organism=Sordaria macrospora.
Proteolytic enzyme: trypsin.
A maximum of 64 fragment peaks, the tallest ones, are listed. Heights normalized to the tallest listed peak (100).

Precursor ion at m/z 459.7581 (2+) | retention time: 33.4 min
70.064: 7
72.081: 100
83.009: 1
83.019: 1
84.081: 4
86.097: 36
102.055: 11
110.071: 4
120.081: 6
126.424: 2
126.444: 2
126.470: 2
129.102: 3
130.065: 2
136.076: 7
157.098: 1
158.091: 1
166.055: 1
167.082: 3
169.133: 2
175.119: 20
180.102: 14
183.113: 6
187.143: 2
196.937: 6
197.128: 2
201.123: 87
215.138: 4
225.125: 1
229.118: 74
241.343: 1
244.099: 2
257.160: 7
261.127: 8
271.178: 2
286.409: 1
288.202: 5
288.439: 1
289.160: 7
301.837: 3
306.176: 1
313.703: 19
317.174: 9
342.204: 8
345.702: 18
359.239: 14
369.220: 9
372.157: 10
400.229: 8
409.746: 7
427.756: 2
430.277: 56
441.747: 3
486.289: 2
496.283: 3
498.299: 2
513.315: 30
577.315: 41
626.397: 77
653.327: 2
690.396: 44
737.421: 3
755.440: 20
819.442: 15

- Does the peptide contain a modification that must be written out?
  Yes. Reportable: oxidation on M4.

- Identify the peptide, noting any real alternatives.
    VELM(+15.99)AALR - confident

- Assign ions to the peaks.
  72.081 immonium V, 201.123 a2, 626.397 y6-64, 229.118 b2, 430.277 y4, 690.396 y6, 577.315 y5, 86.097 immonium L/I, 513.315 y5-64, 175.119 y1, 755.440 y7-64, 313.703 y6-64^2+, 345.702 y6^2+, 819.442 y7, 359.239 y3, 102.055 immonium E, 342.204 b3, 261.127 internal LM(+15.99), 289.160 y5^2+, 257.160 y5-64^2+, 288.202 y2, 427.756 precursor-64^2+, 271.178 y2-17, 158.091 y1-17

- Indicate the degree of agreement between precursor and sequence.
  The calculated m/z equals 459.7575; accordingly, the error equals +1.3 ppm.